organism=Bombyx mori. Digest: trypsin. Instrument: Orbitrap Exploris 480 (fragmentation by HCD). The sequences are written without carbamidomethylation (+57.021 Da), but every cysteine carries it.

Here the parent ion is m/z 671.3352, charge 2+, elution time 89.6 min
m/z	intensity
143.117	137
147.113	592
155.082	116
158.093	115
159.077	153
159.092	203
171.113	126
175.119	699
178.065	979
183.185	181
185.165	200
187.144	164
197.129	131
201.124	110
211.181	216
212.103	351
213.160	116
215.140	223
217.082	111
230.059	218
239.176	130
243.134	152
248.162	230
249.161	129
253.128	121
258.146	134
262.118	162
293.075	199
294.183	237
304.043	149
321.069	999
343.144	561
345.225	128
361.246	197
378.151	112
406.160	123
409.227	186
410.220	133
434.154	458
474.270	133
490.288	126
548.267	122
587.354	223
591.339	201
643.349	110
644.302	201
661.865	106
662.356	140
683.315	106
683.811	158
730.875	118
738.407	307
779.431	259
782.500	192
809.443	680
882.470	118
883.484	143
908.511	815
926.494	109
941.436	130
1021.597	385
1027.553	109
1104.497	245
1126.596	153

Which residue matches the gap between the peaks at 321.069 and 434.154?
The residue mass of leucine or isoleucine (L/I) is 113.084, which matches the gap of 113.085.

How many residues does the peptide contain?
11 residues long.

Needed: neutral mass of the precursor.
1340.656 Da = 2 × (m/z − 1.00728).

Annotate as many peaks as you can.
147.113 [y1 +K], 248.162 [y2 +T], 361.246 [y3 +L], 490.288 [y4 +E], 591.339 [y5 +T], 738.407 [y6 +F], 809.443 [y7 +A], 908.511 [y8 +V], 1021.597 [y9 +I], 321.069 [b2 +CC], 434.154 [b3 +I], 293.075 [a2], 406.160 [a3]

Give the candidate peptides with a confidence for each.
#1 CCIVAFTELTK	90%

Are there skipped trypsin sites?
The peptide contains none.

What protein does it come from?
Nesprin-1 (A0A8R2LZE5), residues 634 to 644 (other genes whose proteins hold it: 8).